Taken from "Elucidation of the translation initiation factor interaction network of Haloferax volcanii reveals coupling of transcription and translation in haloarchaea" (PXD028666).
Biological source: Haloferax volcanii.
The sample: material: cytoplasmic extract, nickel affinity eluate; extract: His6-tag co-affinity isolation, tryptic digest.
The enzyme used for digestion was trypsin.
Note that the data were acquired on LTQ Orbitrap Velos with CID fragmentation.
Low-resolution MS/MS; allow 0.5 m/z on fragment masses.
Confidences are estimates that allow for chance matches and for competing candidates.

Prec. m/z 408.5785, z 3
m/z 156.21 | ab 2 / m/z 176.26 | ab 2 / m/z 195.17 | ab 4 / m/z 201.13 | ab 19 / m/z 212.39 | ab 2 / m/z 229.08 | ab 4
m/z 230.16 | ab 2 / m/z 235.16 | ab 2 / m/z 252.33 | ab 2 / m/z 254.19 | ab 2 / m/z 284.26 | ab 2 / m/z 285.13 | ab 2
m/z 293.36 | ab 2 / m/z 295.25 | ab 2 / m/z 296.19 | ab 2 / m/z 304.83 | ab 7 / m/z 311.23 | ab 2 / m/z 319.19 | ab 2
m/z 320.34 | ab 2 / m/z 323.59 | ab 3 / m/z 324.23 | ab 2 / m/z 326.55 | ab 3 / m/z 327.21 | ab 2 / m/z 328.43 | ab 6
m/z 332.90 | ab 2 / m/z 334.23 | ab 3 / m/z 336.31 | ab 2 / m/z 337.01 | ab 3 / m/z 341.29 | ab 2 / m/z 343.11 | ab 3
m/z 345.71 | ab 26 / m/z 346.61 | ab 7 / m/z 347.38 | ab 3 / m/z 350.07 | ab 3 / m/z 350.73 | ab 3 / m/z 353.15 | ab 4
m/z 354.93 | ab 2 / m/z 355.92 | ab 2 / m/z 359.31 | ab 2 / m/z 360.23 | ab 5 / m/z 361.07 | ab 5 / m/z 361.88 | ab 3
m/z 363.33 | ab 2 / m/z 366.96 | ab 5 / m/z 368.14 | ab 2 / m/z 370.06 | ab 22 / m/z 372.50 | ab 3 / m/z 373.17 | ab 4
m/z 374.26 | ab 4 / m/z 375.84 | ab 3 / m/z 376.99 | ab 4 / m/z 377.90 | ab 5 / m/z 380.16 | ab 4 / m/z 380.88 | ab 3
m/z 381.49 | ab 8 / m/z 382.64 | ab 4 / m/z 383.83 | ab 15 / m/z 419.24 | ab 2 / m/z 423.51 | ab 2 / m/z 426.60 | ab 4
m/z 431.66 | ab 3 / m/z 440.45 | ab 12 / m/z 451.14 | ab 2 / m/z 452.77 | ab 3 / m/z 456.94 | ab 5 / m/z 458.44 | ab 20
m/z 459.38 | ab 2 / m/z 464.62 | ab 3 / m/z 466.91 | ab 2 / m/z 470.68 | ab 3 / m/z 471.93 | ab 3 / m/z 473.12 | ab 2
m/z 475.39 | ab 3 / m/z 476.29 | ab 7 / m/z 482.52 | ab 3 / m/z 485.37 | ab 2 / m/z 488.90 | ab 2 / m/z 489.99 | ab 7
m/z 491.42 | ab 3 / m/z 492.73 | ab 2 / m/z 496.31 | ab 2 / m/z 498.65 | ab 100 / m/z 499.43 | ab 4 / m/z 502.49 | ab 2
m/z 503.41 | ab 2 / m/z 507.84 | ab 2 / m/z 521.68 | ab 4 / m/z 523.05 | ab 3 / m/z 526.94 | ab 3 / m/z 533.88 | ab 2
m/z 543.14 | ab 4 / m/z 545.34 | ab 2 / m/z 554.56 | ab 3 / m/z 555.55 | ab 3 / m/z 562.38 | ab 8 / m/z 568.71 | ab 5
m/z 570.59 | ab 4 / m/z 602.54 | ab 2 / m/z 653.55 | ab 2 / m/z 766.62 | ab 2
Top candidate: DIGRQPVLLGR, 0.98
Mods: none
Mass error: -0.8 ppm
Explained intensity: 33%
Bond coverage: 2 of 10
Protein match: Ribonuclease J (rnj, A0A6C0UW94)
Protein positions: 264-274
Taxon: Haloferax volcanii
Stretches of unproven order: D1-I2, G3-V7, L8-R11
Marked peaks: 201.13 = a2 | 383.83 = b7 2+ | 440.45 = b8 2+ or y4-H2O | 458.44 = y4 | 459.38 = y4 13C | 498.65 = y9 2+